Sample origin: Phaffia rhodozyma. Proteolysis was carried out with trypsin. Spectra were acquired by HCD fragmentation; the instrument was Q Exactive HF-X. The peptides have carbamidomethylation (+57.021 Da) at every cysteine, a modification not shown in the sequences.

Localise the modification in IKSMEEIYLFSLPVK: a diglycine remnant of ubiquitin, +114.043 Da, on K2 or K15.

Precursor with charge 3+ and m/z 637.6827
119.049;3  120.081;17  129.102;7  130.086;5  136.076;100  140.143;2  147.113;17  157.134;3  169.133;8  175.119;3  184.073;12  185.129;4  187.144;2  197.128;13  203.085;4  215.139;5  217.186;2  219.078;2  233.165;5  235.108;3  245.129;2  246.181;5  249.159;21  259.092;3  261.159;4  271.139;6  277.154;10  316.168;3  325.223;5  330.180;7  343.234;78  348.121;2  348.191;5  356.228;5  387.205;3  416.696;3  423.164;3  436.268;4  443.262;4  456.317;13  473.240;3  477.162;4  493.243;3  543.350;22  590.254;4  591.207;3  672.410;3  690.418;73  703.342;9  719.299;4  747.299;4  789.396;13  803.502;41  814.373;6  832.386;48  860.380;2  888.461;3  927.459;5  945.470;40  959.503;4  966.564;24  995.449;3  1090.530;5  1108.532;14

The modification is assigned to K2: IK[+114.0429]SMEEIYLFSLPVK. The assignment to K2 agrees with y3 at 343.234, y6 at 690.418 and b6 at 832.386, while the assignment to K15 does not.

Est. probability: 0.99
Annotated peaks: 147.113: y1 +K, 246.181: y2 +V, 343.234: y3 +P, 456.317: y4 +L, 543.350: y5 +S, 690.418: y6 +F, 803.502: y7 +L, 966.564: y8 +Y, 356.228: b2 +IK[+114.0429], 443.262: b3 +S, 703.342: b5 +ME, 832.386: b6 +E, 416.696: b6++, 945.470: b7 +I, 473.240: b7++, 1108.532: b8 +Y, 129.102: y1-H2O, 130.086: y1-NH3, 325.223: y3-H2O, 672.410: y6-H2O, 814.373: b6-H2O, 927.459: b7-H2O, 1090.530: b8-H2O, 169.133: int PV-CO, 197.128: int PV, 219.078: int SM, 233.165: int LF-CO, 235.108: int FS, 249.159: int IY-CO, 259.092: int EE, 261.159: int LF, 277.154: int IY, 330.180: int LFS-H2O, 348.121: int SME, 348.191: int LFS, 477.162: int SMEE, 120.081: F immonium, 136.076: Y immonium